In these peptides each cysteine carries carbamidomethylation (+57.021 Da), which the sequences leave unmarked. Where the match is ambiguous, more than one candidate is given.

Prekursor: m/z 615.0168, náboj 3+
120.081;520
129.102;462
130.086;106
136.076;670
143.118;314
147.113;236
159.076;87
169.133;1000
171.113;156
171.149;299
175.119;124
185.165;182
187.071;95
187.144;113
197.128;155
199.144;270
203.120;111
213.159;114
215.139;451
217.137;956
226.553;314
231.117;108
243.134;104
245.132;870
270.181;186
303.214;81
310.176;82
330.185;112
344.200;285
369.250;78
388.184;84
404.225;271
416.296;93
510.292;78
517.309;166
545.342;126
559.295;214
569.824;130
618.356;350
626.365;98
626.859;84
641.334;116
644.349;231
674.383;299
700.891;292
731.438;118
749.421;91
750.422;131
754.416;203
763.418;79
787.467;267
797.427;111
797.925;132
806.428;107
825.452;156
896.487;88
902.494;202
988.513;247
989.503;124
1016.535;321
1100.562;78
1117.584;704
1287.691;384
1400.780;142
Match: LMVVLGITNDIEEIRK - 99%
PTMs: none | Theoretical neutral mass: 1842.0285 Da | Explained intensity: 61% | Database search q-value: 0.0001 | From protein: L-asparaginase/GlutRNAGln amidotransferase subunit D (Ferpe_1903, H9UEK9) | Position in protein: 313-328 | Protein's organism: Fervidobacterium pennivorans | Residues whose order the peaks leave open: L1-M2, G6-I7
Annotated peaks: 217.14 = a2; 245.13 = b2; 1117.58 = y9; 129.10 = y1-H2O; 215.14 = internal IT; 1287.69 = y11; 1016.54 = y8; 143.12 = internal LG-CO; 674.38 = y5; 171.15 = internal VV-CO; 700.89 = y12^2; 344.20 = b3; 199.14 = internal VV; 787.47 = y6; 147.11 = y1; 644.35 = y11^2; 559.30 = y9^2; 902.49 = y7; 270.18 = internal VLG; 185.17 = internal VL-CO; 171.11 = internal LG; 197.13 = internal IT-H2O; 1400.78 = y12; 750.42 = y13^2; 545.34 = y4; 213.16 = internal VL; 187.14 = internal IT-CO; 330.19 = internal MVV; 203.12 = internal MV-CO; 231.12 = internal MV; 130.09 = y1-NH3; 416.30 = y3; 303.21 = y2; 1100.56 = y9-NH3; 369.25 = internal VVLG
Likely co-fragmented peptide: EIYALMSLYK [z=2] - 243.13 = b2; 310.18 = y2; 510.29 = y4; 641.33 = y5; 754.42 = y6; 825.45 = y7; 988.51 = y8

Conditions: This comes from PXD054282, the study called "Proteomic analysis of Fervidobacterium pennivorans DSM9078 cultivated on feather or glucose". The biological material was derived from Fervidobacterium pennivorans DSM 9078. Recorded for this sample: strain: DSM 9078; genome: CP003260. The digesting enzyme was trypsin. Instrument used: Orbitrap Exploris 480.